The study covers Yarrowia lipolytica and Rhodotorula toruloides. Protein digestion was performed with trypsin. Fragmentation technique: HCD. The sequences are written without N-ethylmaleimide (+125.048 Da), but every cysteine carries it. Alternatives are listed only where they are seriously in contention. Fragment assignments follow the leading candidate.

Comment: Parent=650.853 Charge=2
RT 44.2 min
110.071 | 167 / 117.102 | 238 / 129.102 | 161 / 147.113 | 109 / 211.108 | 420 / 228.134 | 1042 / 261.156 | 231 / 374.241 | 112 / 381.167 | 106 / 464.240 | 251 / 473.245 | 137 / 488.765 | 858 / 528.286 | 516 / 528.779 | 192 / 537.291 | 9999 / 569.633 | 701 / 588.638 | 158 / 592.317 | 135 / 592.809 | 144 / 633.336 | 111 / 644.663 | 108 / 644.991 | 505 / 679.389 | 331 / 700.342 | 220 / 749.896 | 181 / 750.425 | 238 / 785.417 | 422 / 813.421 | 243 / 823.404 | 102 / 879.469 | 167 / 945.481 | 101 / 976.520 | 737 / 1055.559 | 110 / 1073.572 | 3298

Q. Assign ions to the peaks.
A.
  110.07 imm. H
  129.10 y1-H2O
  147.11 y1
  211.11 b2-NH3
  228.13 b2
  261.16 y2
  374.24 y3
  464.24 b9 2+
  488.77 y9 2+
  528.29 y10-H2O 2+
  528.78 y10-NH3 2+
  537.29 y10 2+
  592.32 y11-H2O 2+
  592.81 y11-NH3 2+
  679.39 y6
  750.43 y7
  879.47 y8
  976.52 y9
  1055.56 y10-H2O
  1073.57 y10

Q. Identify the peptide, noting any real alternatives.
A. VQPPEAPAHLNK
Assignment confidence: 99%
Other contenders: none

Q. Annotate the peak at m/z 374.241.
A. The ion at m/z 374.241 is y3, corresponding to the last 3 residues (LNK), charge 1+.

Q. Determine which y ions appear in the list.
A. y1, y2, y3, y6, y7, y8, y9 and y10.

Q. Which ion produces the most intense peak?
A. m/z: 537.291 | Ion: y10 2+ | Description: the last 10 residues (PPEAPAHLNK), charge 2+